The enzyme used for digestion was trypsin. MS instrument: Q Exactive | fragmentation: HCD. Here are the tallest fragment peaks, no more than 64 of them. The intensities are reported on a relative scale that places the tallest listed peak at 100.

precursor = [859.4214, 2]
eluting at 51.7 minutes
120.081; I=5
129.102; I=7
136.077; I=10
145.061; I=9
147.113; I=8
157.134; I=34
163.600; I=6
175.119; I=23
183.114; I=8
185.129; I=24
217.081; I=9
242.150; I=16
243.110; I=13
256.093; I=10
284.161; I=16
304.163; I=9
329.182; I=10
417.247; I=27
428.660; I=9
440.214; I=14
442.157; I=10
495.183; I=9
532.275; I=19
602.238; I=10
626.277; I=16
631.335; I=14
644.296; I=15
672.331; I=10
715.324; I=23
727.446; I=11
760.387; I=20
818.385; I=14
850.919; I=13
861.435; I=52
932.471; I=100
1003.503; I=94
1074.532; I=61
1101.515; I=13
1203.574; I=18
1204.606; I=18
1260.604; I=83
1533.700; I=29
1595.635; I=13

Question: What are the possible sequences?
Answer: {"ALGSEGEAAATEVDLER": "99%"}

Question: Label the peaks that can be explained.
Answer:
145.061 → internal GS
157.134 → a2
175.119 → y1
185.129 → b2
217.081 → internal SE
242.150 → b3
304.163 → y2
329.182 → b4
417.247 → y3
440.214 → b5-18
532.275 → y4
626.277 → b7-18
631.335 → y5
644.296 → b7
715.324 → b8
760.387 → y6
861.435 → y7
932.471 → y8
1003.503 → y9
1074.532 → y10
1203.574 → y11
1260.604 → y12
1533.700 → y15

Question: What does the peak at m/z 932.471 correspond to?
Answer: Ion: y8. m/z: 932.471. Corresponds to the last 8 residues (ATEVDLER), charge 1+.

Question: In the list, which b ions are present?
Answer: b2, b3, b4, b7 and b8.

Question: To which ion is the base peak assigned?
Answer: The ion y8 gives the peak at m/z 932.471; it corresponds to the last 8 residues (ATEVDLER), charge 1+.